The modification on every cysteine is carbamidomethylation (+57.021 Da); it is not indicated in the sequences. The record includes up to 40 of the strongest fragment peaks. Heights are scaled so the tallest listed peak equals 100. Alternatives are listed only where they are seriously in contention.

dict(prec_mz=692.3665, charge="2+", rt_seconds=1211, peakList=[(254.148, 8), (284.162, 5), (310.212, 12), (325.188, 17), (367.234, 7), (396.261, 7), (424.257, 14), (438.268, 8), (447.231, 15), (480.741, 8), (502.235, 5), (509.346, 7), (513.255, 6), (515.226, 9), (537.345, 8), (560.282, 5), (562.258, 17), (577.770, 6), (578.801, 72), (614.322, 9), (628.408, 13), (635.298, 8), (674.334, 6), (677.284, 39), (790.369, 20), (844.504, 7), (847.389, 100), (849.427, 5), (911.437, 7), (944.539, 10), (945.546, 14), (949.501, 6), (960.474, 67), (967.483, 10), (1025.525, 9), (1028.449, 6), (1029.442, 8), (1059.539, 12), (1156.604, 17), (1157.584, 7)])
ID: VGAPVIGLN(deam)DSGGAR - 99%
Theoretical neutral mass: 1382.7154 Da; Mass error: +2.2 ppm; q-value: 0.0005; Measured neutral mass: 1382.718 Da; Residues whose order the peaks leave open: V1-G2, S11-R15
Identified fragments:
y5	447.231
y6	562.258
y7	677.284
y8	790.369
y9	847.389
y10	960.474
y10(2+)	480.741
y11	1059.539
y12	1156.604
y12(2+)	578.801
y13(2+)	614.322
b4	325.188
b5	424.257
b6	537.345
a5	396.261
a6	509.346
PVI internal	310.212
PVIG internal	367.234

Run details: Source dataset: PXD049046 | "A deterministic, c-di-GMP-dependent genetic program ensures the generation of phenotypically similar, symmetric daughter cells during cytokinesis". The analysed material came from Myxococcus xanthus. Recorded for this sample: material: cells; treatment: biotin 100 µM and cephalexin 35 µg/ml; time: 4 h; medium: 1% CTT liquid medium; extract: streptavidin enrichment of biotinylated proteins, on-bead tryptic digest. Digestion of the proteins employed trypsin. Spectra were recorded on Orbitrap Exploris 480 using HCD fragmentation.